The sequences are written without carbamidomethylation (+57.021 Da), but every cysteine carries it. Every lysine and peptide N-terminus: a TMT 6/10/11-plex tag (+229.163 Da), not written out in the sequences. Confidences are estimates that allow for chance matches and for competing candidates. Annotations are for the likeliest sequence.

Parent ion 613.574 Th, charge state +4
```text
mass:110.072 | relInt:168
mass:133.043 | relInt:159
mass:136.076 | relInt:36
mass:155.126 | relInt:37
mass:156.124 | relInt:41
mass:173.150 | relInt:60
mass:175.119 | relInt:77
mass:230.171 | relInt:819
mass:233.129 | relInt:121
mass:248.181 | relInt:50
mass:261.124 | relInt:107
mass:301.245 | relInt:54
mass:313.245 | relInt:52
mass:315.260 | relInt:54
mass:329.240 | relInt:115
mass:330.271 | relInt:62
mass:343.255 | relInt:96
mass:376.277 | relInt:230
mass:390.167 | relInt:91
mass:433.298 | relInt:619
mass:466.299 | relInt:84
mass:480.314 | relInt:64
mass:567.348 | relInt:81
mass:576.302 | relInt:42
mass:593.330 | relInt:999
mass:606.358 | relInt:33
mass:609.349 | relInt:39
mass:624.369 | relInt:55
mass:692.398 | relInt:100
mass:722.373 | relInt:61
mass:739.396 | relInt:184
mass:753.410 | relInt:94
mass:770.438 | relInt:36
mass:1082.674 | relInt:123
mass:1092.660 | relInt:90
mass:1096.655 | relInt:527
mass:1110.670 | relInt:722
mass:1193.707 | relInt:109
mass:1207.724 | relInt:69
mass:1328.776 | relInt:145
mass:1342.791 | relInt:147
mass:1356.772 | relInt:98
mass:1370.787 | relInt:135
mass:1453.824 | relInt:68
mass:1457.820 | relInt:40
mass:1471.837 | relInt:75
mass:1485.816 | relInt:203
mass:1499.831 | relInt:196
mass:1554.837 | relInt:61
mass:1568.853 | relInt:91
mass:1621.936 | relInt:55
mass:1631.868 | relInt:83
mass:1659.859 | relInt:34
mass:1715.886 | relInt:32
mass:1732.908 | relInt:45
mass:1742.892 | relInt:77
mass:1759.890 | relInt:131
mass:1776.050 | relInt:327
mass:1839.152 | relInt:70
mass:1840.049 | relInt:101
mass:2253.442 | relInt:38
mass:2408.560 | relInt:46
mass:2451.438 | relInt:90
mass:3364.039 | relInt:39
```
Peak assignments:
y1 +K	376.277
y2 +G	433.298
y3 +C	593.330
y4 +V	692.398
b1 +I	343.255
b2 +H	480.314
b3 +S	567.348
b4 +G	624.369
b5 +D	739.396
b6 +K	1096.655
b7 +P	1193.707
b8 +Y	1356.772
b9 +E	1485.816
b11 +CN	1759.890
y3-NH3	576.302
b4-H2O	606.358
a1	315.260
a8	1328.776
a9	1457.820
PY-CO internal	233.129
PY internal	261.124
PYE internal	390.167
imm. H	110.072
imm. C(cam)	133.043
imm. Y	136.076
cleaved tag	230.171
ID: IHSGDKPYECNVCGK (confident)
Chemical formula: C97[13C]12H174N25[15N]3O31S2; Bond coverage: 13 of 14; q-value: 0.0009; From protein: Zinc finger protein OZF (ZNF146, Q15072); Location: 205-219; Residues the ladder does not order: C10-N11

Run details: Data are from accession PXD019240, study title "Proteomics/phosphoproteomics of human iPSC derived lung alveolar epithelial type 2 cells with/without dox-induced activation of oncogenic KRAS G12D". The biological source of the sample is Homo sapiens. Proteolytic enzyme: trypsin. The experiment used Q Exactive HF-X as its mass spectrometer. These are deconvoluted peaks, so an ion of higher charge, the precursor included, can appear at its 1+ m/z.